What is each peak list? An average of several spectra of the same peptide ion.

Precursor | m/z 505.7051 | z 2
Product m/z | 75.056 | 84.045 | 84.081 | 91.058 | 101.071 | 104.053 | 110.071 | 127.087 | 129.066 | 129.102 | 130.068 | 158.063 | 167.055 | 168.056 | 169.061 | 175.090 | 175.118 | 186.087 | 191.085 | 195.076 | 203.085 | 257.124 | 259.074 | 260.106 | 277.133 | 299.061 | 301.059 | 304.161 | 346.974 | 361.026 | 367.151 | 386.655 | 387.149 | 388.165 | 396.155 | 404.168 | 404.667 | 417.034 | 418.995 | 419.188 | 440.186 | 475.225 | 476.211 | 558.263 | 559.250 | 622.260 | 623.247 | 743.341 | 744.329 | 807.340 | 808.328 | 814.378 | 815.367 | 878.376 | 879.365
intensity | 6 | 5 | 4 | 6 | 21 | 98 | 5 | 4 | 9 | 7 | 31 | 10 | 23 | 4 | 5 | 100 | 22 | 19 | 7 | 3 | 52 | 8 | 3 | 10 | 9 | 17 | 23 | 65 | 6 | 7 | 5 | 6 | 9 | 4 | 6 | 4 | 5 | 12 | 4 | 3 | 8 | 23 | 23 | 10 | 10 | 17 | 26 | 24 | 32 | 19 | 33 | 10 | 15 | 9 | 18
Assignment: MAGQM[+15.9949]GN[+0.9840]ER
ID confidence: 99%
Mods: oxidation on M5 and deamidation on N7
Elemental formula: C37H63N13O16S2
Theoretical neutral mass: 1009.3957 Da
Intensity explained: 65%
Protein match: Large ribosomal subunit protein uL3 (rplC, P60438)
Residues: 161-169
Species: Escherichia coli
Order not fixed by the main ion series: none
Labelled peaks: 175.090 is a2, 104.053 is M immonium, 304.161 is y2, 203.085 is b2, 808.328 is y7, 744.329 is y7-64, 623.247 is y5, 476.211 is y4, 175.118 is y1, 101.071 is Q immonium, 186.087 is int. GQ, 879.365 is y8, 815.367 is y8-64, 260.106 is b3, 559.250 is y5-64, 129.066 is int. AG, 440.186 is y8^2+, 257.124 is int. AGQ, 396.155 is y7-17^2+, 367.151 is y6-18^2+, 404.667 is y7^2+, 84.045 is E-18 immonium, 388.165 is b4, 419.188 is y3

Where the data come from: The sample material stems from Escherichia coli. Note that fragmentation was by HCD.